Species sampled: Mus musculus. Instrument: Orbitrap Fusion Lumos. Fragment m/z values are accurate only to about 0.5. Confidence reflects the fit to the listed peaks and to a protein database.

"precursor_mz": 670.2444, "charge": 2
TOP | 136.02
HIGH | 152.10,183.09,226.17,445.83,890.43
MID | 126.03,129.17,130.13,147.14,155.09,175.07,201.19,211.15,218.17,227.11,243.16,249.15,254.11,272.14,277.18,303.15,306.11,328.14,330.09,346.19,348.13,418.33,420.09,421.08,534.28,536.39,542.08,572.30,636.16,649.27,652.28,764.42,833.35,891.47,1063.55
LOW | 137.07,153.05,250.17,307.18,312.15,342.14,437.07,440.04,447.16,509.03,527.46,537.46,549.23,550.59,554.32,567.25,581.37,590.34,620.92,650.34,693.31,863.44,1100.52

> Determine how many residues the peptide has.
Number of residues: 12.

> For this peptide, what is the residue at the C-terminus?
Lysine (K).

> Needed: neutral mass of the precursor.
By the relation M = (m/z − 1.00728) × 2, M is 1338.474 Da.

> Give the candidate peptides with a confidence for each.
1. AS(ph)LGS(ph)DDSTQAK	secure

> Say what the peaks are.
890.43 y9-H3PO4 | 445.83 y9-H3PO4²⁺ | 891.47 y9-H3PO4 iso1 | 147.14 y1 | 649.27 y6 | 129.17 y1-H2O | 764.42 y7 | 534.28 y5 | 218.17 y2 | 211.15 a2 | 254.11 b3-H3PO4 | 833.35 y8-H3PO4 | 346.19 y3 | 447.16 y4 | 650.34 y6 iso1

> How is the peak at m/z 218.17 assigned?
The peak at m/z 218.17 is assigned to y2, which represents the last 2 residues (AK), charge 1+.

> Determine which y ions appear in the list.
y1, y2, y3, y4, y5, y6 and y7.

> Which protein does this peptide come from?
Adenylate cyclase type 9 (Adcy9, P51830), residues 1291 to 1302.